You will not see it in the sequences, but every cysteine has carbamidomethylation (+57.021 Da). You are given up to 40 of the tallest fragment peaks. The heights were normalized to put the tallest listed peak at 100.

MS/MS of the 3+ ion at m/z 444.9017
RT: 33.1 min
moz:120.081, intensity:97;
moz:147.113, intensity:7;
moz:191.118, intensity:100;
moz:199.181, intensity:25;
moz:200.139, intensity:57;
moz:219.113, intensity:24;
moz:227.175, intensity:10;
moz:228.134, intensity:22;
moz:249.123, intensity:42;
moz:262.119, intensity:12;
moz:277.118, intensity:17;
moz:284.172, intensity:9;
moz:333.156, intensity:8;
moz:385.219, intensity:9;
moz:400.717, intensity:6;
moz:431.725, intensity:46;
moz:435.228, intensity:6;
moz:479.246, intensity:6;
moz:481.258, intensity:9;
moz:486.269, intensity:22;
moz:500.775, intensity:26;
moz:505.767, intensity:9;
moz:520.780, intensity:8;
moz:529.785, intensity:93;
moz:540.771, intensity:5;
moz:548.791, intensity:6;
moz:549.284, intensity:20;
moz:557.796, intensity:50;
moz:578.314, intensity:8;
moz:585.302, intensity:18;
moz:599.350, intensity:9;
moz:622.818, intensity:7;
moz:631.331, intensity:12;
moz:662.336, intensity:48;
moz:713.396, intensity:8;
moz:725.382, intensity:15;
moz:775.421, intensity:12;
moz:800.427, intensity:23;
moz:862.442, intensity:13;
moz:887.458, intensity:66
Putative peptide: AFNLSSNLTTHK
Conf.: secure, 99%
Elemental formula: C58H93N17O19
Monoisotopic mass: 1331.6834 Da
Intensity explained: 61%
Residues the ladder does not order: none
Peak annotations:
moz:120.081, intensity:97, ann:immonium F;
moz:147.113, intensity:7, ann:y1;
moz:191.118, intensity:100, ann:a2;
moz:199.181, intensity:25, ann:unassigned;
moz:200.139, intensity:57, ann:int. NL-CO;
moz:219.113, intensity:24, ann:b2;
moz:227.175, intensity:10, ann:unassigned;
moz:228.134, intensity:22, ann:int. NL;
moz:249.123, intensity:42, ann:unassigned;
moz:262.119, intensity:12, ann:int. FN;
moz:277.118, intensity:17, ann:unassigned;
moz:284.172, intensity:9, ann:y2;
moz:333.156, intensity:8, ann:b3;
moz:385.219, intensity:9, ann:y3;
moz:400.717, intensity:6, ann:y7 2+;
moz:431.725, intensity:46, ann:unassigned;
moz:435.228, intensity:6, ann:y8-H2O 2+;
moz:479.246, intensity:6, ann:unassigned;
moz:481.258, intensity:9, ann:unassigned;
moz:486.269, intensity:22, ann:y4;
moz:500.775, intensity:26, ann:y9 2+;
moz:505.767, intensity:9, ann:unassigned;
moz:520.780, intensity:8, ann:unassigned;
moz:529.785, intensity:93, ann:unassigned;
moz:540.771, intensity:5, ann:unassigned;
moz:548.791, intensity:6, ann:y10-H2O 2+;
moz:549.284, intensity:20, ann:y10-NH3 2+;
moz:557.796, intensity:50, ann:y10 2+;
moz:578.314, intensity:8, ann:unassigned;
moz:585.302, intensity:18, ann:unassigned;
moz:599.350, intensity:9, ann:y5;
moz:622.818, intensity:7, ann:y11-NH3 2+;
moz:631.331, intensity:12, ann:y11 2+;
moz:662.336, intensity:48, ann:unassigned;
moz:713.396, intensity:8, ann:y6;
moz:725.382, intensity:15, ann:unassigned;
moz:775.421, intensity:12, ann:unassigned;
moz:800.427, intensity:23, ann:y7;
moz:862.442, intensity:13, ann:unassigned;
moz:887.458, intensity:66, ann:y8
Another precursor seems to contribute: FEPVHFVASSSK, 3+, precursor 445.56. Ions: 277.118: b2, 479.246: y5, 578.314: y6, 725.382: y7, 862.442: y8

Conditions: Sample details: run type: standard. The fragments were produced by HCD. Sample: chemically synthesised peptides.